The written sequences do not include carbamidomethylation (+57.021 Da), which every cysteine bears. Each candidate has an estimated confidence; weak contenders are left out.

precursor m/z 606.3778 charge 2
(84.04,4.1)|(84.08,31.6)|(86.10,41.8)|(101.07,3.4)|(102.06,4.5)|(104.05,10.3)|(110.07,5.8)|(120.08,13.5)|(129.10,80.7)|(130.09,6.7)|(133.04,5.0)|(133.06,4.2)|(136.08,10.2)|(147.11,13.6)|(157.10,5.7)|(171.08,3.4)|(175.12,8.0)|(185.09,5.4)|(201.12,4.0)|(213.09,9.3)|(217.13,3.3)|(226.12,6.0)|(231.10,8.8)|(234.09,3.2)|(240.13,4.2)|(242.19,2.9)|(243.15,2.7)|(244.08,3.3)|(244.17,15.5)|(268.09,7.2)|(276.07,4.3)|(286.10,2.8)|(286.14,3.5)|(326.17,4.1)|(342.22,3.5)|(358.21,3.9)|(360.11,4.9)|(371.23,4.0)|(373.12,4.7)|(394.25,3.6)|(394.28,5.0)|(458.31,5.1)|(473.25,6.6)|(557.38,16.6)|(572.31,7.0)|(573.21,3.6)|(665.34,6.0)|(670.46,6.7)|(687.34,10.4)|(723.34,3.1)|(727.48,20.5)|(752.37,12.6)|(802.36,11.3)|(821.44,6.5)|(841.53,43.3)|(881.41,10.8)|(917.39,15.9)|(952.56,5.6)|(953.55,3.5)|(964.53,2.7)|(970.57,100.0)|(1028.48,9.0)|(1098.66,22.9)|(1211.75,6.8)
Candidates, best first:
1. IKENGIVAVIR (confidence 0.99)
Source protein: 2-dehydro-3-deoxyphosphogluconate aldolase/4-hydroxy-2-oxoglutarate aldolase (eda, A0A0B7GWT3) | Protein positions: 10-20 | Observed mass: 1210.741 Da | Residues whose order the peaks leave open: A8-I10
Peak identities:
  84.04 imm. E-18
  84.08 imm. K-17
  86.10 imm. L/I
  102.06 imm. E
  175.12 y1
  242.19 b2
  371.23 b3
  458.31 y4
  557.38 y5
  670.46 y6
  727.48 y7
  841.53 y8
  952.56 y9-18
  953.55 y9-17
  970.57 y9
  1098.66 y10
  1211.75 prec
Probably mixed in: MNKVPDLTDDDVDNPK/3 at m/z 605.95, with y1 147.11, y2 244.17, y3 358.21, b4 473.25, y5 572.31, y6 687.34, y7 802.36, y8 917.39

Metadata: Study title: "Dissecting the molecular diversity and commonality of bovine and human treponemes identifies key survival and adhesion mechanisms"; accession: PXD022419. Sample details: organism: Treponema phagedenis; material: cell pellet. Digestion was done with trypsin. What were the spectra measured on? Q Exactive.